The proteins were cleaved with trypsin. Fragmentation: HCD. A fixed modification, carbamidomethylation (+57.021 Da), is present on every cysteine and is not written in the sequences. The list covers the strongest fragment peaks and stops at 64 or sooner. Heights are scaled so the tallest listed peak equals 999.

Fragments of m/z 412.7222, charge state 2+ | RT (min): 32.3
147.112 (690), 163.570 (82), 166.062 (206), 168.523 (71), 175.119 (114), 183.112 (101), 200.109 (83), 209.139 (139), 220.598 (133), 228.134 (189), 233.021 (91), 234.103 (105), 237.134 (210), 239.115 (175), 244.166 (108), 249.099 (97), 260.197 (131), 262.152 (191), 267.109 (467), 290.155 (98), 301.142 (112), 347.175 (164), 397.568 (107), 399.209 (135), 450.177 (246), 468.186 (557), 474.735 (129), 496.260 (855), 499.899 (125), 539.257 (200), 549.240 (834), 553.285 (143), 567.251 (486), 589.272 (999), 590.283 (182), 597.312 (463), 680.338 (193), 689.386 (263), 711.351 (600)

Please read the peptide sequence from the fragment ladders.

Taking the precursor at m/z 412.7222 with its charge of 2+, we get a neutral mass of 823.430 Da.

y series, C-terminal end first, starting from the mass of water plus a proton (19.018):
y1 175.119: +156.101 = R
y2 262.152: +87.033 = S
y3 399.209: +137.057 = H
y4 496.260: +97.051 = P
y5 597.312: +101.052 = T
y6 711.351: +114.039 = N
Taking the last y ion from MH+ leaves 113.09 = L/I

Peptide matched to the spectrum: INTPHSR, computed mass 823.430 Da. The mass differences alone cannot distinguish L from I.

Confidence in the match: 99%
Ion assignments: 175.119: y1, 262.152: y2, 399.209: y3, 496.260: y4, 597.312: y5, 711.351: y6, 228.134: b2, 290.155: y5-H2O++, 347.175: y6-H2O++